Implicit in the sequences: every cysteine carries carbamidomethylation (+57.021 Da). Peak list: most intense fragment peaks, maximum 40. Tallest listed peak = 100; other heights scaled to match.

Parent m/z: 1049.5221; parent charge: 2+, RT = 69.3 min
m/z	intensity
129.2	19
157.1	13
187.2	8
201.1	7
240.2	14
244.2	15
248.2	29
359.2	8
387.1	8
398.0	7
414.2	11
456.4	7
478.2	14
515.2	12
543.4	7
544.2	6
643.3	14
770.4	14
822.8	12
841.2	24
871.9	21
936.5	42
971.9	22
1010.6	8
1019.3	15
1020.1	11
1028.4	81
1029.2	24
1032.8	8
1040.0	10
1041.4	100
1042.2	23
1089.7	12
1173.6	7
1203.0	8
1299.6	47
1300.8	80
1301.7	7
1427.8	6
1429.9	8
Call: (+43.01)-LAEGEQKPLTFAYETETK (probable, 85%)
Chemical formula: C93H144N22O33
Theoretical neutral mass: 2097.0266 Da
Precursor error: +1.4 ppm
Matched intensity: 47%
Bonds covered: 11 of 17
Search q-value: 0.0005
Protein: Formate--tetrahydrofolate ligase (fhs, A9VZT0)
Observed mass: 2097.030 Da
Residues whose order the peaks leave open: A2-E3, P8-L9, T10-F11, Y13-E14, T15-E16, T17-K18
Assigned peaks: a_1+ or y_1-H2O+ = 129.2 | b_1+ = 157.1 | y_2+ = 248.2 | y_3-H2O+ = 359.2 | b_4+ = 414.2 | y_4+ = 478.2 | a_5+ = 515.2 | b_5+ = 543.4 | a_6+ = 643.3 | y_6+ = 770.4 | y_7+ = 841.2 | y_15++ = 871.9 | y_17++ = 971.9 | prec-NH3++ = 1041.4 | y_9+ = 1089.7 | y_11+ = 1299.6 | y_12+ = 1427.8

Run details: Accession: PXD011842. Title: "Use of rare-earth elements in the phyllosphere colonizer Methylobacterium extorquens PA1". The specimen is from Methylorubrum extorquens PA1. Recorded for this sample: strain: PA1; material: bacterial cells. enzyme=trypsin. Recorded with HCD fragmentation (instrument: Orbitrap Fusion). Fragments were measured at unit resolution, so match them within 0.5 m/z.